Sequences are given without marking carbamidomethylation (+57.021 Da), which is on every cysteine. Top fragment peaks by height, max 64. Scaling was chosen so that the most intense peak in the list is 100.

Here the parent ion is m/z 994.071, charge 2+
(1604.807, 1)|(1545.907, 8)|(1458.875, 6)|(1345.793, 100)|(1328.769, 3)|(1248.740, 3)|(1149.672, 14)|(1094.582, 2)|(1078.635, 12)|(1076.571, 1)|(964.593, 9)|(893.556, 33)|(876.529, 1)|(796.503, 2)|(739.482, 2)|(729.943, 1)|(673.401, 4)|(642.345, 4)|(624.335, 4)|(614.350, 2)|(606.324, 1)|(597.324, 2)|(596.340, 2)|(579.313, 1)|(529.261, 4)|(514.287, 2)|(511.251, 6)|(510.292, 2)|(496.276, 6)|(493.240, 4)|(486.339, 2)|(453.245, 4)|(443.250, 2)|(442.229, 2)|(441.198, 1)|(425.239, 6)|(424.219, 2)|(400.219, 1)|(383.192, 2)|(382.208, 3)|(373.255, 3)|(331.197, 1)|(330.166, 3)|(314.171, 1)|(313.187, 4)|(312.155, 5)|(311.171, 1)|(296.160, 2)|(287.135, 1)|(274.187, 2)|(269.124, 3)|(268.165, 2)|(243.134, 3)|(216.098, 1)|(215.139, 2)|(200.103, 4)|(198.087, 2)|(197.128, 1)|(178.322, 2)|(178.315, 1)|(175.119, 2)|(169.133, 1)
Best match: ELAQSLPVANAPGPGVIVVR
How sure: 99%
Next best: none found
Mods: none | Molecular formula: C89H151N25O26 | Intensity explained: 86% | Cleavages seen: 16 of 19 | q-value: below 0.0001 | Neutral mass: 1986.127 Da | Order not fixed by the main ion series: E1-L2, P14-V16
Fragment matches: {"175.119": "y1", "274.187": "y2", "373.255": "y3", "486.339": "y4", "739.482": "y7", "796.503": "y8", "893.556": "y9", "964.593": "y10", "1078.635": "y11", "1149.672": "y12", "1248.740": "y13", "1345.793": "y14", "673.401": "y14(2+)", "1458.875": "y15", "729.943": "y15(2+)", "1545.907": "y16", "243.134": "b2", "314.171": "b3", "442.229": "b4", "529.261": "b5", "642.345": "b6", "1094.582": "b11", "876.529": "y9-NH3", "1328.769": "y14-NH3", "296.160": "b3-H2O", "424.219": "b4-H2O", "511.251": "b5-H2O", "624.335": "b6-H2O", "1076.571": "b11-H2O", "215.139": "a2", "614.350": "a6", "169.133": "internal-PV-CO", "197.128": "internal-PV", "198.087": "internal-QS-H2O", "200.103": "internal-AQ", "216.098": "internal-QS", "268.165": "internal-PVA", "269.124": "internal-AQS-H2O", "287.135": "internal-AQS", "311.171": "internal-GPGV", "313.187": "internal-LAQ", "382.208": "internal-PVAN", "400.219": "internal-LAQS", "453.245": "internal-PVANA"}

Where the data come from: Conditions of this sample: organism: Homo sapiens; method: Orbitrap Fusion Lumos, trypsin digest, EThcD. The proteins underwent trypsin digestion. Fragmentation used: HCD.